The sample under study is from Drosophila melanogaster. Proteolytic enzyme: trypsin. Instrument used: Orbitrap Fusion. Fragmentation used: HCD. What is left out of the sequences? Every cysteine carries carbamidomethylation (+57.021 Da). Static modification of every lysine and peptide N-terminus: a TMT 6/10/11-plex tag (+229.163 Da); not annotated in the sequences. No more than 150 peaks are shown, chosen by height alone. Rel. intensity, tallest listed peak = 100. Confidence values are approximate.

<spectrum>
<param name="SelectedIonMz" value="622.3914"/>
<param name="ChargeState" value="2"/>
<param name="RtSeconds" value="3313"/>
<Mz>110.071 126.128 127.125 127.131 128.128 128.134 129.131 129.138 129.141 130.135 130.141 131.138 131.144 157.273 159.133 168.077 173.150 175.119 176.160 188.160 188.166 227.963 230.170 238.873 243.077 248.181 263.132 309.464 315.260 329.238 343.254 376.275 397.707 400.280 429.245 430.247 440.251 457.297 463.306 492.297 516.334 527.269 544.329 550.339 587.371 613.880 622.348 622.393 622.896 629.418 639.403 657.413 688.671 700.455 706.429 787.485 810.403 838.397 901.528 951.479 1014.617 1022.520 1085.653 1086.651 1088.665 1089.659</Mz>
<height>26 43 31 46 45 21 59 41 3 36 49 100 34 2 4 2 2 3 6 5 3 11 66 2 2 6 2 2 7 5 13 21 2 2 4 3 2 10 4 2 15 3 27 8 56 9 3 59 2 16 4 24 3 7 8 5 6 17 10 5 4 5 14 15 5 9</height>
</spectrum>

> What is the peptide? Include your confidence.
- LNSLPNK (0.98)

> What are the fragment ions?
reporter = 126.128, reporter = 127.125, reporter = 127.131, reporter = 128.128, reporter = 128.134, reporter = 129.131, reporter = 129.138, reporter = 129.141, reporter = 130.135, reporter = 130.141, reporter = 131.138, reporter = 131.144, tag ion = 230.170, a1+ = 315.260, b1+ = 343.254, y1+ = 376.275, b2+ = 457.297, a3+ = 516.334, b3+ = 544.329, y3+ = 587.371, parent-NH3++ = 613.880, parent++ = 622.393, parent++ isotope = 622.896, a4+ = 629.418, b4-H2O+ = 639.403, b4+ = 657.413, y4+ = 700.455, y5+ = 787.485, y6+ = 901.528

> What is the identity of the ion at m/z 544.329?
m/z 544.329 is b3+: the first 3 residues (LNS), charge 1+.

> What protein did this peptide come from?
Transcription termination factor 2 (lds, P34739), residues 697 to 703; number of other genes with the same peptide: 1.